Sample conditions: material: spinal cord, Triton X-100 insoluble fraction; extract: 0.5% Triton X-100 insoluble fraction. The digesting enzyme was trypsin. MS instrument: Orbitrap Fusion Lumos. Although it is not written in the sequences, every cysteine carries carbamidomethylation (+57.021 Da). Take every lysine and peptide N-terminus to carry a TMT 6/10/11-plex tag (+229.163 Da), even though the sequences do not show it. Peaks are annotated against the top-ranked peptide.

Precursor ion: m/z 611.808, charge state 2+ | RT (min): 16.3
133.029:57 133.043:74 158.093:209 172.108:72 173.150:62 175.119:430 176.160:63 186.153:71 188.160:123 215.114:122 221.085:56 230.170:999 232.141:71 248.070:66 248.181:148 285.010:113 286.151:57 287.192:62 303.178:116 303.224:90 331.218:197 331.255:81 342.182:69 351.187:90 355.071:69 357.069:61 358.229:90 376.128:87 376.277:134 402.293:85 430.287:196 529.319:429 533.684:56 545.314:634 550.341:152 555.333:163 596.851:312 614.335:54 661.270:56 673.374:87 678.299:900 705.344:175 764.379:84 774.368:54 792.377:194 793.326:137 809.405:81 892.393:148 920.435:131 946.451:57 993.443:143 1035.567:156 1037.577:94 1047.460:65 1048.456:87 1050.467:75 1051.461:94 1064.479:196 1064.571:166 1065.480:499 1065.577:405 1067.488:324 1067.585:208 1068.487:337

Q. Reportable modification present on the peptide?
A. The answer is no.

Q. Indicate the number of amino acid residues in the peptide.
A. Peptide length = 9 residues.

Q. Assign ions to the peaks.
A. 133.04 imm(C(cam)), 158.09 y1-NH3, 175.12 y1, 215.11 y2-NH3, 230.17 tag ion, 232.14 y2, 286.15 y3-NH3, 303.18 y3, 303.22 a1, 331.22 b1, 376.13 internal CSQ, 402.29 a2, 430.29 b2, 545.31 b3, 661.27 y6-NH3, 678.30 y6, 705.34 b4, 764.38 a5, 774.37 b5-H2O, 792.38 b5, 793.33 y7, 892.39 y8, 920.44 b6

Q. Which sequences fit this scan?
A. TVDCSQAGR
Assignment confidence: 99%

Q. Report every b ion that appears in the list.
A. b1, b2, b3, b4, b5 and b6.

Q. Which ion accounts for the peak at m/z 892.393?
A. It is y8 at m/z 892.393: the last 8 residues (VDCSQAGR), charge 1+.

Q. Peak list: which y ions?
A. y1, y2, y3, y6, y7 and y8.